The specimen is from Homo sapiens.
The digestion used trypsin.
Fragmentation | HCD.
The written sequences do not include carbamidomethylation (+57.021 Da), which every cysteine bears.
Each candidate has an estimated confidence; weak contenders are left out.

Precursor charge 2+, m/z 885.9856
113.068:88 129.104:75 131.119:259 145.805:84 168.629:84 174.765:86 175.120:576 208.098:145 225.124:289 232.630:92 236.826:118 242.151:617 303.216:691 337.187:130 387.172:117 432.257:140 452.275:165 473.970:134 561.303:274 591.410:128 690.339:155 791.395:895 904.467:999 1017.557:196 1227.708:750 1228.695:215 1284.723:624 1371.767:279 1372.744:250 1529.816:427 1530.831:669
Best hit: LQGTSGPLLLTEEEKR
Reliability: very strong
Modifications: none
Molecular formula: C76H131N21O27
Explained intensity: 78%
Cleavages seen: 12 of 15
Measured neutral mass: 1769.957 Da
Order not shown by the fragments: L1-Q2, G3-T4, P7-L8
Peaks accounted for:
175.120  y1
225.124  b2-17
242.151  b2
303.216  y2
432.257  y3
561.303  y4
690.339  y5
791.395  y6
904.467  y7
1017.557  y8
1227.708  y10
1284.723  y11
1371.767  y12
1529.816  y14
1530.831  y14 13C